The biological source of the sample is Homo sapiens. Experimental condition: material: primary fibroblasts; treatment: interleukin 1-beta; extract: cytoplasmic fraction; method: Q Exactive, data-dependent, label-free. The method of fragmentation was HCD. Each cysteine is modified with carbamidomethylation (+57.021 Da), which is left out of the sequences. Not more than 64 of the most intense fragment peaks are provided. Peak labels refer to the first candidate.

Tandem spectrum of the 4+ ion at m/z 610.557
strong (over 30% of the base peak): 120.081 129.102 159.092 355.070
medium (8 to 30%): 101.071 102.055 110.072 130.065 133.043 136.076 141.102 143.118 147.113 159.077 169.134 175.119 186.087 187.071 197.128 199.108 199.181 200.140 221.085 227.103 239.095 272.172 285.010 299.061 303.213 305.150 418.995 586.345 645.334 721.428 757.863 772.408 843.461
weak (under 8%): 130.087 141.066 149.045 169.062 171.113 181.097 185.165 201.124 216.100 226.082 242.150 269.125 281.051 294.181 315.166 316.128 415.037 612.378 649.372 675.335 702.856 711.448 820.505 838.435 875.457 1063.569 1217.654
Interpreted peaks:
| m/z | ion |
|---|---|
| 159.092 | imm W |
| 136.076 | imm Y |
| 772.408 | y6 |
| 175.119 | y1 |
| 102.055 | imm E |
| 272.172 | y2 |
| 586.345 | y4 |
| 159.077 | a2 |
| 645.334 | y10++ |
| 101.071 | imm Q |
| 187.071 | b2 |
| 315.166 | int(KGE) |
| 1063.569 | y8 |
| 169.062 | b2-H2O |
| 294.181 | int(PPV) |
Ranked matches:
1) GEWEPPVIQNPEYKGEWKPR (0.90)
Mods: none | Calculated monoisotopic mass: 2438.2019 Da | Matched intensity: 24% | Backbone bonds with an ion: 7 of 19 | Organism: Homo sapiens | Measured neutral mass: 2438.199 Da